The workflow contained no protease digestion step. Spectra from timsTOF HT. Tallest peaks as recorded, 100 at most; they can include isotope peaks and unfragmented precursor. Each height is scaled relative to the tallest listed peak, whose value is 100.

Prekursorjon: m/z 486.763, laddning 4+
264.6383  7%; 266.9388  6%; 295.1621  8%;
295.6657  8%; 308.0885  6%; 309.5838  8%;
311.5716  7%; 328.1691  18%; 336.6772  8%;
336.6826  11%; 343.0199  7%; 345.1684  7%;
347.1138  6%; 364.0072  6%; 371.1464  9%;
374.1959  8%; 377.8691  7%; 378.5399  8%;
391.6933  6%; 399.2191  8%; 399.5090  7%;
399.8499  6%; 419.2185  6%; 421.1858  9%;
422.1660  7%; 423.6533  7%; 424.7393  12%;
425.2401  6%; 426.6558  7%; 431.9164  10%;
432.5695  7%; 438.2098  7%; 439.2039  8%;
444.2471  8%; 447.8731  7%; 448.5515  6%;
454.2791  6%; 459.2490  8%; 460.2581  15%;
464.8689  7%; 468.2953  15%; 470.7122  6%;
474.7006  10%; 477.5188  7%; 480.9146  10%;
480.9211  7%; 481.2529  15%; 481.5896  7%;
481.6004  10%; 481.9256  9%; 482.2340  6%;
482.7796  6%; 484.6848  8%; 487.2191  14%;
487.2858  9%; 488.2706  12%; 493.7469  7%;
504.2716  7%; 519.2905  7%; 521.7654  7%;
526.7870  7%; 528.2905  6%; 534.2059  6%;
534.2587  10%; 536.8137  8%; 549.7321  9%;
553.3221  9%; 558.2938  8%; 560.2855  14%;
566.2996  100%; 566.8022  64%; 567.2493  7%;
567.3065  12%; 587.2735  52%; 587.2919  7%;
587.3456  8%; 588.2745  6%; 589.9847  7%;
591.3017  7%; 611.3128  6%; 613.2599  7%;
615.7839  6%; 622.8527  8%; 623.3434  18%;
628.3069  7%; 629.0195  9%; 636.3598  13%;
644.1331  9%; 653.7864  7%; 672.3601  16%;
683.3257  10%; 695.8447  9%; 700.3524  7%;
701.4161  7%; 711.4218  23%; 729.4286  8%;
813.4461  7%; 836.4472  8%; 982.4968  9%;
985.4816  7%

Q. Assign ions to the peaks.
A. y4 468.2953, y6 +KD 711.4218, y7 2+ +H 424.7393, y8 2+ +A 460.2581, y10 2+ +PD 566.2996, y10 3+ 377.8691, y11 2+ +L 622.8527, b3 +GMR 345.1684, b5 +NQ 587.2735, b6 +I 700.3524, b7 +L 813.4461, b6-NH3 683.3257, b12-H2O 2+ 672.3601, internal-PDAH 421.1858, y7 2+ isotope 425.2401, y10 2+ isotope 566.8022, y10 2+ 2nd isotope 567.3065, b5 isotope 588.2745

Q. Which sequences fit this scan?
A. GMRNQILPDAHKDHALK [secure, 99%]

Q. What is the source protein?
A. Autophagy-related protein 2 homolog A (Atg2a, Q6P4T0), residues 1890 to 1906.